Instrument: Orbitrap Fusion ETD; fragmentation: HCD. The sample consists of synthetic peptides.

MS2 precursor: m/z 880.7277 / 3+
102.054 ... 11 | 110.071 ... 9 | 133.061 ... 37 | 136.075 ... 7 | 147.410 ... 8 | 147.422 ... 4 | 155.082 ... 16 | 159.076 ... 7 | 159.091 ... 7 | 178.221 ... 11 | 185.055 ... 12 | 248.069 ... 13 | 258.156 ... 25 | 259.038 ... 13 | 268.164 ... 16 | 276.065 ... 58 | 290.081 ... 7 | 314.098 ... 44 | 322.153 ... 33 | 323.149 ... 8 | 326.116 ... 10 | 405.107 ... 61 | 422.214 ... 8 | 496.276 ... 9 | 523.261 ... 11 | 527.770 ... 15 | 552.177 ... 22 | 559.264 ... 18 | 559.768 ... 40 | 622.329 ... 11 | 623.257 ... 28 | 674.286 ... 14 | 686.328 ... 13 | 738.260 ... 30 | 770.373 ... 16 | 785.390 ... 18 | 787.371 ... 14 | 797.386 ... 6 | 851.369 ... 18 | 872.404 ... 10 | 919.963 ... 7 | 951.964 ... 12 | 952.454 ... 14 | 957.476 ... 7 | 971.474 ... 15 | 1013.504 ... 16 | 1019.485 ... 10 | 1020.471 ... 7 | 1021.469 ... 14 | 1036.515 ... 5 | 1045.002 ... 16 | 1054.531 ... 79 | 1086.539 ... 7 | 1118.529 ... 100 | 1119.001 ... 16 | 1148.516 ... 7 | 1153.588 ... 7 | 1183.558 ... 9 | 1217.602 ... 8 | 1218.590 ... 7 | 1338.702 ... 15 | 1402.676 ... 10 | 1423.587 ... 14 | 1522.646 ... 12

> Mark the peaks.
  1118.529 y9
  1054.531 y9-CH4SO
  405.107 b3
  276.065 b2
  559.768 y9++
  322.153 y2
  738.260 b5
  623.257 y4
  258.156 y2-CH4SO
  552.177 b4
  851.369 y6
  559.264 y4-CH4SO
  770.373 y13++
  1045.002 y17++
  155.082 PG internal
  268.164 PGL internal
  527.770 y9-CH4SO++
  787.371 y6-CH4SO
  1423.587 b11
  674.286 y5-CH4SO
  1021.469 y8
  248.069 a2
  1522.646 b12
  102.054 Imm-E
  1402.676 y12
  496.276 PGLLD internal
  110.071 Imm-H
  1217.602 y10
  323.149 HGQ internal
  422.214 HGQV internal
  136.075 Imm-Y
  1153.588 y10-CH4SO
  159.091 Imm-W
  290.081 C(cam)E internal
  957.476 y8-CH4SO
  1218.590 y10 M+1

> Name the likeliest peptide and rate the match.
1. DC(cam)EFWYSLHGQVPGLLDWDM(ox)R (prob. 99%)

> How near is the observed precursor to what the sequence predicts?
Expected m/z 880.7264; deviation +1.5 ppm.

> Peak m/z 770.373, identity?
Identity of m/z 770.373: y13++ - the last 13 residues (HGQVPGLLDWDMR), charge 2+.

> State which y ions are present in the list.
y2, y4, y6, y8, y9, y10, y12, y13 and y17.

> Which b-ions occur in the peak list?
b2, b3, b4, b5, b11 and b12.